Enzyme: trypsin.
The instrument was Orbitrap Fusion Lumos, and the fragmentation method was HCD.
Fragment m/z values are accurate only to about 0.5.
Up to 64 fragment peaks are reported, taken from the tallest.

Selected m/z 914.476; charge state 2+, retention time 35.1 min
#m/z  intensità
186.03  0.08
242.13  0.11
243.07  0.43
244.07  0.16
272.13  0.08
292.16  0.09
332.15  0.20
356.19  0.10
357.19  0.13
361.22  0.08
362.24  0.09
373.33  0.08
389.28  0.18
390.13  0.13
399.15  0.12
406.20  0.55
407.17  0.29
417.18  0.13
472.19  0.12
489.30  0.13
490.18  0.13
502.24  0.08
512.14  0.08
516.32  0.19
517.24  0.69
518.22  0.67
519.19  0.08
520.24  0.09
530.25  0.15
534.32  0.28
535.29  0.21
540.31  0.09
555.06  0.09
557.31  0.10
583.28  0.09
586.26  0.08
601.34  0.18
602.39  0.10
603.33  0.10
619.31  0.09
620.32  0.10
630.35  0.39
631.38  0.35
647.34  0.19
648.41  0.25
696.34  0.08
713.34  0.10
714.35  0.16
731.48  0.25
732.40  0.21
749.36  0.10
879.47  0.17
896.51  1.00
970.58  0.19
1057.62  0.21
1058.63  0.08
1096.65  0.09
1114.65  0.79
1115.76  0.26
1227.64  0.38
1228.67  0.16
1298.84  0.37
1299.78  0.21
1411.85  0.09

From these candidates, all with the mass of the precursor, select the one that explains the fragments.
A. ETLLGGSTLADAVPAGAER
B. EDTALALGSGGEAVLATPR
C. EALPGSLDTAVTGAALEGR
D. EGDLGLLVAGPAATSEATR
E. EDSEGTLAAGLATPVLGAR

B (EDTALALGSGGEAVLATPR). b and y ions that find a matching peak: 4 for A, 13 for B, 2 for C, 2 for D and 8 for E.

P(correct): 99%
Explained peaks:
- y9-NH3, 896.51
- y12, 1114.65
- y13, 1227.64
- y14, 1298.84
- y12 isotope, 1115.76
- y11, 1057.62
- y14 isotope, 1299.78
- y10, 970.58
- a4, 389.28
- b6, 601.34
- y13 isotope, 1228.67
- b7, 714.35
- b5, 530.25
- b4, 417.18
- b4-H2O, 399.15
- y5, 557.31
- y15, 1411.85
- b6-H2O, 583.28
- y12-H2O, 1096.65
- y3, 373.33
- a5, 502.24
- y11 isotope, 1058.63
- y2, 272.13
- b7-H2O, 696.34